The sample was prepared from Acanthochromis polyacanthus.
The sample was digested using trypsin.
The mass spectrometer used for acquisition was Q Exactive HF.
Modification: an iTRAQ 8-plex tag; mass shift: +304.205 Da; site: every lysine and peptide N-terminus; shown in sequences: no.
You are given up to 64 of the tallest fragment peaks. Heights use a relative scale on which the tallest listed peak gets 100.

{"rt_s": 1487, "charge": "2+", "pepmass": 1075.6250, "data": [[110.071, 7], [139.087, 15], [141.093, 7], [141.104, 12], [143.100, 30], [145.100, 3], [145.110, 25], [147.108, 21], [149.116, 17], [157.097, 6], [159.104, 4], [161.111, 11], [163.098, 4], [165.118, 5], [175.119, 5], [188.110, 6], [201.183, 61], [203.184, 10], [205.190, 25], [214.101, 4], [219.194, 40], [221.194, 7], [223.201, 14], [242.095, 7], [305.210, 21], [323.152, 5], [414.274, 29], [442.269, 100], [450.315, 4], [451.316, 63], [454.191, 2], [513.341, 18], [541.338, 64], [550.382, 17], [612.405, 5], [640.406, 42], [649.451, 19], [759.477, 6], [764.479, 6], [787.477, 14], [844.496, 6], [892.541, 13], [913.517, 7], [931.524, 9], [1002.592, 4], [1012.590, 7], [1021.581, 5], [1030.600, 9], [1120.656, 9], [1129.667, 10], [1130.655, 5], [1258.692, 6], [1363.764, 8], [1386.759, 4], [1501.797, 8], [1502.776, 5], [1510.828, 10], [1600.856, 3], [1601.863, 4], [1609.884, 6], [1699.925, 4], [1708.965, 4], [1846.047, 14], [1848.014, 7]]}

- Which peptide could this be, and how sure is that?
  * HVVFGSVVEGADVVK (confidence 99%)

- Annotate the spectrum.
    110.07 imm H
  305.21 tag ion
  414.27 a1
  442.27 b1
  451.32 y1
  513.34 a2
  541.34 b2
  550.38 y2
  612.41 a3
  640.41 b3
  649.45 y3
  759.48 a4
  764.48 y4
  787.48 b4
  844.50 b5
  892.54 y6
  913.52 b6-H2O
  931.52 b6
  1012.59 b7-H2O
  1021.58 y7
  1030.60 b7
  1120.66 y8
  1129.67 b8
  1258.69 b9
  1363.76 y11
  1386.76 b11
  1501.80 b12
  1510.83 y12
  1600.86 b13
  1601.86 b13 iso1
  1609.88 y13
  1699.93 b14
  1708.97 y14

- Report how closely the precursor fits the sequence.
  A theoretical m/z of 1075.6251 puts the error at -0.1 ppm.

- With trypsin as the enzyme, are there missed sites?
  None.

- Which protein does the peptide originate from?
  Peptidyl-prolyl cis-trans isomerase (A0A3Q1GLX8), residues 126 to 140.

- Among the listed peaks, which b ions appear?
  b1, b2, b3, b4, b5, b6, b7, b8, b9, b11, b12, b13 and b14.